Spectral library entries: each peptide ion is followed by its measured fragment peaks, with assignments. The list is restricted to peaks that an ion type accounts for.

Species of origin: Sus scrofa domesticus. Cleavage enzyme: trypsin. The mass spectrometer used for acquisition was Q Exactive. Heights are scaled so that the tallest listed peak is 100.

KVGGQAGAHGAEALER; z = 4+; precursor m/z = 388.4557
101.072(48)[imm(Q)] 101.108(7)[a1] 102.055(10)[imm(E)] 110.072(61)[imm(H)] 158.092(8)[y1-NH3] 175.119(100)[y1] 286.148(7)[y2-H2O] 304.161(65)[y2] 342.214(9)[b4] 395.203(7)[b9-NH3++]
403.710(7)[b9++] 417.244(21)[y3] 423.714(12)[b10-NH3++] 441.726(24)[y8++] 470.269(7)[b5] 488.282(26)[y4] 523.754(7)[b12-NH3++] 688.369(9)[y6] 745.377(30)[y7]
Conf.: very high, 99%

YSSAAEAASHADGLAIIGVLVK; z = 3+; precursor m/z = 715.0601
102.055(3)[imm(E)] 110.072(18)[imm(H)] 129.102(21)[y1-H2O] 130.086(8)[y1-NH3] 131.081(4)[internal-SA-CO] 136.076(100)[imm(Y)] 143.081(2)[internal-AA] 143.118(3)[internal-GL-CO] 147.113(14)[y1] 157.134(3)[internal-LA-CO]
159.077(7)[internal-SA] 171.113(3)[internal-GL] 185.129(3)[internal-LA] 185.165(4)[internal-VL-CO] 199.181(5)[internal-II-CO] 201.087(4)[internal-AE] 209.104(3)[internal-HA] 212.103(5)[internal-SAA-H2O] 213.160(3)[internal-VL] 223.108(33)[a2]
225.098(3)[internal-SH] 227.176(4)[internal-II] 228.098(4)[internal-SSA-H2O] 230.114(3)[internal-SAA] 233.092(10)[b2-H2O] 246.109(3)[internal-SSA] 246.181(10)[y2] 251.102(15)[b2] 270.181(7)[internal-IGV] 272.124(5)[internal-AAE]
296.135(2)[internal-ASH] 317.145(3)[internal-SSAA] 320.124(13)[b3-H2O] 343.161(2)[internal-AAEA] 359.158(2)[internal-SAAE] 359.265(10)[y3] 383.264(3)[internal-IIGV] 391.161(3)[b4-H2O] 458.332(2)[y4] 515.356(11)[y5]
628.439(10)[y6] 653.404(5)[y13++] 696.917(3)[y14++] 732.441(2)[y15++] 741.523(5)[y7] 767.955(5)[y16++] 812.561(6)[y8] 823.469(2)[y17-H2O++] 832.476(5)[y17++] 867.991(7)[y18++]
903.514(3)[y19++] 947.027(6)[y20++] 982.672(4)[y10] 990.541(4)[y21++] 1097.698(5)[y11] 1168.739(6)[y12] 1305.796(3)[y13] 1392.823(3)[y14]
Conf.: high, 90%